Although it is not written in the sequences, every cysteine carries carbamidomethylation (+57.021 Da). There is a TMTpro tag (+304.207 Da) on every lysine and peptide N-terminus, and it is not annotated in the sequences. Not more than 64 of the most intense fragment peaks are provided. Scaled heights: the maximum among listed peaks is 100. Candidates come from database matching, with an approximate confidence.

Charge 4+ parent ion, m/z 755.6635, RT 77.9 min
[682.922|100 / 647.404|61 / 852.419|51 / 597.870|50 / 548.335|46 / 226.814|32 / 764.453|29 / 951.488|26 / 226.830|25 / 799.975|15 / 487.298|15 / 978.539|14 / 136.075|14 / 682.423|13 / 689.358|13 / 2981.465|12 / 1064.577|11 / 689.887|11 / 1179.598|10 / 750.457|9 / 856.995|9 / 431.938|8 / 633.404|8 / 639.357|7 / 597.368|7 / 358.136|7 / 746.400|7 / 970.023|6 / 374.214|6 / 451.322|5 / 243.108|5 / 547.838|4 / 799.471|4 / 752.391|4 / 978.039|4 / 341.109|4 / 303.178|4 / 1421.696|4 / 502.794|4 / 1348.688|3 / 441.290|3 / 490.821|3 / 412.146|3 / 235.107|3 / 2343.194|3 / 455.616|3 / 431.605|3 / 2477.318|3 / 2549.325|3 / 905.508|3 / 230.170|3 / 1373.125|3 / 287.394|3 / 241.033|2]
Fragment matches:
303.18,y3+ +AGR
374.21,y4+ +A
487.30,y5+ +L
689.36,y7+ +SD
852.42,y8+ +Y
951.49,y9+ +V
1064.58,y10+ +L
1179.60,y11+ +D
1421.70,y13+ +NQ
441.29,b3++ +SKG
490.82,b4++ +V
548.34,b5++ +D
597.87,b6++ +V
647.40,b7++ +V
682.92,b8++ +A
764.45,b9++ +Y
799.98,b10++ +A
857.00,b11++ +N
978.54,b13++ +QD
970.02,b13-NH3++
235.11,AY internal
243.11,NQ internal
358.14,NQD internal
136.08,immonium Y
Proposed sequence: SKGVDVVAYANQDLVYSDLAAGR
ID confidence: 0.99
Modifications: only the fixed ones | Elemental formula: C121[13C]14H217N31[15N]4O42 | Backbone bonds with an ion: 17 of 22 | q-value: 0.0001 | Residues the ladder does not order: S1-G3, S17-D18, A21-R23

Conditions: Digestion protease: trypsin. Instrument of acquisition: Orbitrap Fusion Lumos.